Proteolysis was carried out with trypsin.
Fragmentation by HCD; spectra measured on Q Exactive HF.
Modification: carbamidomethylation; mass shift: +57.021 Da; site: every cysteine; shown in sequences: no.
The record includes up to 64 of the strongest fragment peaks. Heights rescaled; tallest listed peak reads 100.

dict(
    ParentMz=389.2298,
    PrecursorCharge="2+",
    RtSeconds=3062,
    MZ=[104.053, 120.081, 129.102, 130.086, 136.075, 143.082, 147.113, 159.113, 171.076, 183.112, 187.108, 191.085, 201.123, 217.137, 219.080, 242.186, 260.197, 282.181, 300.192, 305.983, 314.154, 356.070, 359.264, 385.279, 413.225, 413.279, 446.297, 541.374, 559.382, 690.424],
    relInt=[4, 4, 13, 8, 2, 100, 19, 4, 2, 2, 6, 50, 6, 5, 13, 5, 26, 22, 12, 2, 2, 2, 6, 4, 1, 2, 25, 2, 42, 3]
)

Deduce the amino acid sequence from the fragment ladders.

Neutral mass 776.445 Da (precursor m/z 389.2298, 2+).

y ions in order from the C-terminus, measured from water plus a proton (19.018):
y1 147.113: +128.095 = K
y2 260.197: +113.084 = L/I
y3 359.264: +99.067 = V
y4 446.297: +87.033 = S
y5 559.382: +113.085 = L/I
y6 690.424: +131.042 = M
The whole peptide (MH+) lies 87.03 above the last y ion, matching S

The spectrum matches SMISVLK, whose calculated mass is 776.447 Da. Telling L from I takes more than these masses.

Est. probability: 99%
What each peak is: [(104.053, "immonium M"), (129.102, "y(1)-H2O"), (130.086, "y(1)-NH3"), (147.113, "y(1)"), (159.113, "internal SV-CO"), (183.112, "internal IS-H2O"), (187.108, "internal SV"), (191.085, "a(2)"), (201.123, "internal IS"), (219.080, "b(2)"), (242.186, "y(2)-H2O"), (260.197, "y(2)"), (282.181, "internal ISV-H2O"), (300.192, "internal ISV"), (314.154, "b(3)-H2O"), (359.264, "y(3)"), (413.279, "internal ISVL"), (446.297, "y(4)"), (541.374, "y(5)-H2O"), (559.382, "y(5)"), (690.424, "y(6)")]